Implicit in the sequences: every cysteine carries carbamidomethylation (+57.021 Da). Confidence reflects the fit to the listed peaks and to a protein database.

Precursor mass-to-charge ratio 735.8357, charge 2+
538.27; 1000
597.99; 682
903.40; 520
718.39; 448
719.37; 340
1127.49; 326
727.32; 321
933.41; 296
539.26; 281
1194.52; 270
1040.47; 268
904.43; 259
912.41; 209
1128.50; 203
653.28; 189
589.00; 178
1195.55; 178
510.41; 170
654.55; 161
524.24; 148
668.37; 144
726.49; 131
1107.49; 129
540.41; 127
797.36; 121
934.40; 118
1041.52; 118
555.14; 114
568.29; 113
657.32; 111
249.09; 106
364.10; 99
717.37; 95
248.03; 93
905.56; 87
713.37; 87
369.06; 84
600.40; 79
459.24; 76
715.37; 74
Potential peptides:
1. YLSGFYSDPHER (prob. 99%)
Formula: C67H91N17O21; Calculated monoisotopic mass: 1469.6575 Da; Mass error: -0.5 ppm; Cleavages seen: 6 of 11; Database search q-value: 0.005; Source protein: Xaa-Pro dipeptidase (HNR31_000554, A0A7V9Z4B9); Protein positions: 30-41; Taxon: Thermaerobacillus caldiproteolyticus; Measured neutral mass: 1469.657 Da; Order not fixed by the main ion series: G4-F5, Y6-S7, P9-R12
Explained peaks:
- 249.09: a2
- 364.10: b3
- 538.27: y4
- 539.26: y4 isotope
- 568.29: b5
- 597.99: y10 2+
- 653.28: y5
- 654.55: y11 2+
- 713.37: b6-H2O
- 727.32: prec-H2O 2+
- 903.40: y7
- 904.43: y7 isotope
- 933.41: b8
- 934.40: b8 isotope
- 1107.49: y9
- 1194.52: y10
- 1195.55: y10 isotope

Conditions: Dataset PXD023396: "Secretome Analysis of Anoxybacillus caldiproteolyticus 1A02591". Taxonomy: Thermaerobacillus caldiproteolyticus. Experimental condition: strain: 1A02591; material: culture supernatant (secretome); medium: casein medium (0.3% casein, 0.2% yeast extract, artificial seawater, pH 7.5); time: 12 h growth at 55°C; extract: TCA/acetone precipitated proteins, trypsin digest; genome: JAEILW000000000. Digestion of the proteins employed trypsin. For these measurements the instrument was LTQ Orbitrap Elite and fragmentation was done by CID. The fragment scans are low resolution (about ±0.5 m/z).